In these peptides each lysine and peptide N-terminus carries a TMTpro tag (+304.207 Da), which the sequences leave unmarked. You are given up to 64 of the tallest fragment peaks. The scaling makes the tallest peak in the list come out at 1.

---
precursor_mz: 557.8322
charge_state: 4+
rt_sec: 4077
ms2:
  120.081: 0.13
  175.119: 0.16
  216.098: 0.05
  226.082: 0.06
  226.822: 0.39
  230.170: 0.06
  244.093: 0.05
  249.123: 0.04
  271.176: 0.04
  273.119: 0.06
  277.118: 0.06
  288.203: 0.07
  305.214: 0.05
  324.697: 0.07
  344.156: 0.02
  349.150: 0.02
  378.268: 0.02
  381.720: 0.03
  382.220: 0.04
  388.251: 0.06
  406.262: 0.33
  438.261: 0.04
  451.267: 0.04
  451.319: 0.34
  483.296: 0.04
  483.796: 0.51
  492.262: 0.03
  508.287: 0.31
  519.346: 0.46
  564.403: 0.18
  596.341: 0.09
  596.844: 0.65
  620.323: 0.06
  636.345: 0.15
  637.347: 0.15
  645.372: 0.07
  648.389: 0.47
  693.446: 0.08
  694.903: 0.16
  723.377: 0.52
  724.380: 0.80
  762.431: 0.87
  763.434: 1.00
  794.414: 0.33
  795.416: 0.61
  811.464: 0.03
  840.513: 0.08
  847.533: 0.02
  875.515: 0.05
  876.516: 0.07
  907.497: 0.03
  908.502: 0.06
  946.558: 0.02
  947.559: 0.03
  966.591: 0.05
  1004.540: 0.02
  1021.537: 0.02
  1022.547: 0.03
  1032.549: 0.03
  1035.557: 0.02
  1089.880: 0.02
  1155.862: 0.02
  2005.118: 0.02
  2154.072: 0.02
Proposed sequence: KNDPEPVFEIK [0.99]
PTMs: only the fixed ones
Elemental formula: C84[13C]21H169N17[15N]6O28
Matched intensity: 22%
Cleavages seen: 7 of 10
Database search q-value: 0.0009
Source protein: Uncharacterized protein (Bd3832, Q6MGT9)
Taxon: Bdellovibrio bacteriovorus
Order taken from the database: K1-D3, P4-E5
Ion assignments: 120.081 is immonium F, 305.214 is whole tag, 451.319 is y1, 483.796 is b3^2, 564.403 is y2, 596.844 is b5^2, 645.372 is b6^2, 693.446 is y3, 694.903 is b7^2, 840.513 is y4, 966.591 is b3
Probable co-eluting peptide: TLENLASQGYIR/3 at m/z 556.98, with 175.119 is y1, 288.203 is y2, 451.267 is y3, 508.287 is y4, 519.346 is b2, 636.345 is y5, 648.389 is b3, 723.377 is y6, 762.431 is b4, 794.414 is y7, 875.515 is b5, 907.497 is y8, 946.558 is b6, 1021.537 is y9

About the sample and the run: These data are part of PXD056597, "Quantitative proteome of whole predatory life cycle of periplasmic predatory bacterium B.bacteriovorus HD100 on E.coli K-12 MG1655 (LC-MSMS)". The origin of the sample is Bdellovibrio bacteriovorus HD100. Sample conditions: strain: HD100 and K-12 MG1655; material: cell pellet; genotype: wild type; medium: Ca/HEPES buffer. Proteolysis was carried out with trypsin. The mass spectrometer used for acquisition was Orbitrap Fusion Lumos.